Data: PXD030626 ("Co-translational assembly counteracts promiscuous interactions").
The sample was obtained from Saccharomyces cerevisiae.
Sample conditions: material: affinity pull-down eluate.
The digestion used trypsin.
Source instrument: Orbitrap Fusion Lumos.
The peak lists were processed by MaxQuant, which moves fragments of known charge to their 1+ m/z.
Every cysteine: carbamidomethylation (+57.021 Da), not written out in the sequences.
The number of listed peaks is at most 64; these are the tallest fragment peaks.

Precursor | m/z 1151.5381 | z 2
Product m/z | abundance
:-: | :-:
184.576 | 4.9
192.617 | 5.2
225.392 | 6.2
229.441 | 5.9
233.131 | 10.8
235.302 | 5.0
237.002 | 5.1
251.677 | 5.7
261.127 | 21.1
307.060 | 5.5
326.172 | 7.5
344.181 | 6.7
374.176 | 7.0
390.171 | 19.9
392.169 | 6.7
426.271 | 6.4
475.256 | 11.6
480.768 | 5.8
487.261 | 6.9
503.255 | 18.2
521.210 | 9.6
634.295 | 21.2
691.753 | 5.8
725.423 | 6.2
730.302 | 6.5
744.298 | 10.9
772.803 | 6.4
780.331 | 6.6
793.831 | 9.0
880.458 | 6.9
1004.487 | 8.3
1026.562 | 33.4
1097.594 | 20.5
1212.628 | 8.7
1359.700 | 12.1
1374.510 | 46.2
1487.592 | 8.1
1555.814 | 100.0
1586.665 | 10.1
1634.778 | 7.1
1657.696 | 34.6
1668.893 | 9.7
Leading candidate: ICHGNGDM(ox)VDSGDIVAVIETLA [0.60]
Precursor neutral mass: 2301.062 Da
Peak assignments: 1374.510 [b13+], 1487.592 [b14+ +I], 744.298 [b14++], 1586.665 [b15+ +V], 793.831 [b15++], 1657.696 [b16+ +A], 326.172 [internal-IET-H2O], 344.181 [internal-IET]